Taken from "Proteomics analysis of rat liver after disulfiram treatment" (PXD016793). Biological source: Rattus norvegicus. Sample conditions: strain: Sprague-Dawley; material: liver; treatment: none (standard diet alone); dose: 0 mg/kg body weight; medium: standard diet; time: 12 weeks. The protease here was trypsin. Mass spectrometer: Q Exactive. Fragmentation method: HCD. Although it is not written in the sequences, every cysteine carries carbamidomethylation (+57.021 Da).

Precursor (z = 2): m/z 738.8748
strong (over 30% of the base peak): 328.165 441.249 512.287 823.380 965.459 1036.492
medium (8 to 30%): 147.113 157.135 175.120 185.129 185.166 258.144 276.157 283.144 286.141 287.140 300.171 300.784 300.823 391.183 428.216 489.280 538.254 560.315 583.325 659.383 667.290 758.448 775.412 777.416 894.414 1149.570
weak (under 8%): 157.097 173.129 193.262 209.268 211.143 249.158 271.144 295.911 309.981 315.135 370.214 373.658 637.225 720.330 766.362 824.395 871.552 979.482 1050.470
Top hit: (+27.99)-WLLAAAGVEFDEK (prob. 90%)
Share of listed intensity explained: 66%; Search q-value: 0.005; Measured neutral mass: 1475.735 Da; Order not shown by the fragments: W1-L2
Peaks accounted for: y1 = 147.11 | int. GV = 157.10 | int. LA-CO = 157.14 | int. LA = 185.13 | y2-H2O = 258.14 | y2 = 276.16 | int. GVE = 286.14 | a2 = 300.17 | b2 = 328.17 | y3 = 391.18 | b3 = 441.25 | b4 = 512.29 | y4 = 538.25 | b5 = 583.33 | y5 = 667.29 | y6 = 766.36 | y7 = 823.38 | y8 = 894.41 | y9 = 965.46 | y10 = 1036.49 | y11 = 1149.57